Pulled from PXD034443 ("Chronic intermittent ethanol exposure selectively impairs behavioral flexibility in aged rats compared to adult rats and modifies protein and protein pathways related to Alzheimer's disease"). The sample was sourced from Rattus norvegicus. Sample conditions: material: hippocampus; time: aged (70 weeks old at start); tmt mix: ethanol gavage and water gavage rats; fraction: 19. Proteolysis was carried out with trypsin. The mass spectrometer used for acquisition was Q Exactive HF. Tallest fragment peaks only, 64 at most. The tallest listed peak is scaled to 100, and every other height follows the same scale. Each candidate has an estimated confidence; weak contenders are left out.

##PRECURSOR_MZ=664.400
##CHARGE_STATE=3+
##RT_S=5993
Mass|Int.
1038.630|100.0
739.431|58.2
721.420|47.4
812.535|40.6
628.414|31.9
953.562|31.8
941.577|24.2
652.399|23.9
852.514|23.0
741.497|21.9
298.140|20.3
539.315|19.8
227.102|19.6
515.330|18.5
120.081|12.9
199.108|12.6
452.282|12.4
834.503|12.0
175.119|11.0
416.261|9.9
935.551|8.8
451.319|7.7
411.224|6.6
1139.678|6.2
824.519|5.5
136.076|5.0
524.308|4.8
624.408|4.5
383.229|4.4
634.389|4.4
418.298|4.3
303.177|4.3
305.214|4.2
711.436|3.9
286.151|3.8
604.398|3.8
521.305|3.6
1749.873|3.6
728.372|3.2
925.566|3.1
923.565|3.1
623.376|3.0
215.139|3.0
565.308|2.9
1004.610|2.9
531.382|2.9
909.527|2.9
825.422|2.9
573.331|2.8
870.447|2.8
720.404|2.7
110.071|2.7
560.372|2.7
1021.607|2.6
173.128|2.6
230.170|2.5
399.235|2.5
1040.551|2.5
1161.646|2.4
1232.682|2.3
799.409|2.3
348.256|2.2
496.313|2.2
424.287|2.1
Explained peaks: 120.081 -> imm. F, 175.119 -> y1, 199.108 -> internal-TP, 215.139 -> internal-LT, 227.102 -> internal-PE, 286.151 -> y2-NH3, 298.140 -> internal-PEA, 303.177 -> y2, 305.214 -> intact tag, 399.235 -> y3-NH3, 411.224 -> internal-PEAI, 416.261 -> y3, 424.287 -> a1, 452.282 -> b1, 515.330 -> y4, 521.305 -> b2-H2O, 524.308 -> internal-PEAIL, 539.315 -> b2, 623.376 -> internal-PEAILV, 624.408 -> a3, 628.414 -> y5, 634.389 -> b3-H2O, 652.399 -> b3, 711.436 -> a4, 721.420 -> b4-H2O, 739.431 -> b4, 741.497 -> y6, 812.535 -> y7, 824.519 -> a5, 834.503 -> b5-H2O, 852.514 -> b5, 923.565 -> y8-H2O, 925.566 -> a6, 935.551 -> b6-H2O, 941.577 -> y8, 953.562 -> b6, 1021.607 -> y9-NH3, 1038.630 -> y9, 1139.678 -> y10, 1161.646 -> b8-H2O, 1232.682 -> b9-H2O
Best match: (tmtpro)-FSLSLTPEAILVIQR - 99%
Matched intensity: 90% | Backbone bonds with an ion: 14 of 14 | Protein: Proline rich 18 (Prr18, A0A8I6AGM4) | Position in protein: 150-164 | Protein's organism: Rattus norvegicus | Precursor neutral mass: 1990.178 Da